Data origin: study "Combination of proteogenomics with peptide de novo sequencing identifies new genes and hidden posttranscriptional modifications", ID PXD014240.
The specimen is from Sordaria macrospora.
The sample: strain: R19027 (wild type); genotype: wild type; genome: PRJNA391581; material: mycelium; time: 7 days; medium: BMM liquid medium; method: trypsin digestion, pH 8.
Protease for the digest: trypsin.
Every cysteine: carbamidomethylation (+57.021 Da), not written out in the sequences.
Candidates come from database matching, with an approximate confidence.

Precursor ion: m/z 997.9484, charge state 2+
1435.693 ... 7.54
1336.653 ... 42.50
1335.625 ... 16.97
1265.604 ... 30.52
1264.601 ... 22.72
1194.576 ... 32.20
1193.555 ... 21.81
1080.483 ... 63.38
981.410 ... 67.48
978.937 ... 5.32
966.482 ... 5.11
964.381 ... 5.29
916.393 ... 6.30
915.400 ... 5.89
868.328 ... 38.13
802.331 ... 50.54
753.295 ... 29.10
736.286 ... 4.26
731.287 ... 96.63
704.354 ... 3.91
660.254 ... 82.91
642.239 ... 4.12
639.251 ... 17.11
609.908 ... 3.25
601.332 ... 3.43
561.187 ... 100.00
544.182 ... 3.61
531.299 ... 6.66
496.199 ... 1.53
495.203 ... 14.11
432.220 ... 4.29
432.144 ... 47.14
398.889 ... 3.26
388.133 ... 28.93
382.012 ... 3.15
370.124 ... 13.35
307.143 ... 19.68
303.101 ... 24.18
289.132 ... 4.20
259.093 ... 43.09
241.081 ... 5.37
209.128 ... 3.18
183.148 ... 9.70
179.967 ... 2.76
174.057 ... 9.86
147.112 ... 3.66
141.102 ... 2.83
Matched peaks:
- y1, 147.112
- y2, 307.143
- y4, 495.203
- y6, 639.251
- y7, 753.295
- y8, 868.328
- y9, 981.410
- y10, 1080.483
- y11, 1193.555
- y12, 1264.601
- y13, 1335.625
- b1, 174.057
- b2, 303.101
- b3, 432.144
- b4, 561.187
- b5, 660.254
- b6, 731.287
- b7, 802.331
- b8, 915.400
- y2-H2O, 289.132
- y7-NH3, 736.286
- y9-NH3, 964.381
- b5-H2O, 642.239
- EE-H2O internal, 241.081
- EE internal, 259.093
- EEE-H2O internal, 370.124
- EEE internal, 388.133
- y12 13C, 1265.604
Ranked matches: {"(+42.01)-MEEEVAALVIDNGSGMCK": "very high, 99%"}
Molecular formula: C81H135N21O31S3
Intensity explained: 85%
Bonds covered: 15 of 17
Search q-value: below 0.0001
Protein match: Actin (SMACR_04416, A0A8S8ZT67)
Precursor neutral mass: 1993.882 Da